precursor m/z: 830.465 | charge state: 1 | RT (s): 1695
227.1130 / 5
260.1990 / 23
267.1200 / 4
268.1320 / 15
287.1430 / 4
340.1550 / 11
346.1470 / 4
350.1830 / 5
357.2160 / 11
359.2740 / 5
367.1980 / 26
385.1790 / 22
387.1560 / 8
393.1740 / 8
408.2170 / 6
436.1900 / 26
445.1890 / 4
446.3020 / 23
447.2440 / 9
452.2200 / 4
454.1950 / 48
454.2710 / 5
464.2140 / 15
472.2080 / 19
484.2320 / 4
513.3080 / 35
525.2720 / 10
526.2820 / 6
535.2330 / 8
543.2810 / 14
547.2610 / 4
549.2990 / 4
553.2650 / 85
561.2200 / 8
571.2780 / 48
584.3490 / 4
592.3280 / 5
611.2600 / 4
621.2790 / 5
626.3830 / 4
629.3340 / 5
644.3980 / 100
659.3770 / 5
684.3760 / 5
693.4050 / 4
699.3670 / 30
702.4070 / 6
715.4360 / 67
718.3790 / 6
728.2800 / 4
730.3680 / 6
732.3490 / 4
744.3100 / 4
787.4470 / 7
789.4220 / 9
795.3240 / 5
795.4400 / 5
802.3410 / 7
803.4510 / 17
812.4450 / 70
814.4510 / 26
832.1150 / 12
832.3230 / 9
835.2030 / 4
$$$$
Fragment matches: 260.1990 (y(2)); 359.2740 (y(3)); 385.1790 (b(4)); 446.3020 (y(4)); 454.1950 (b(5)-H2O); 472.2080 (b(5)); 513.3080 (int. PTSVK); 543.2810 (a(6)); 553.2650 (b(6)-H2O); 571.2780 (b(6)); 626.3830 (y(6)-H2O); 644.3980 (y(6)); 699.3670 (b(7)); 715.4360 (y(7)); 812.4450 (p-H2O)
Proposed peptide: DAPTSVKI (0.99)
Elemental formula: C36H63N9O13
Matched intensity: 61%
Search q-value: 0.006
Source protein: Receptor-binding cancer antigen expressed on SiSo cells (EBAG9, O00559)
Order not shown by the fragments: P3-T4

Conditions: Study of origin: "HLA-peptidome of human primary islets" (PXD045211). Species of origin: Homo sapiens. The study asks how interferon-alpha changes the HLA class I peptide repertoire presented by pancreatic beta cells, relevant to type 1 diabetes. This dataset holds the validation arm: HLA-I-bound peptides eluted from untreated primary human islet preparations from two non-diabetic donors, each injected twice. Sample details: material: pancreatic islets; clinical group: non-diabetic donor; treatment: none (untreated); extract: HLA class I-bound peptides (W6/32 immunoprecipitation). The peptides were not produced by a protease digestion step. Acquisition instrument: timsTOF SCP.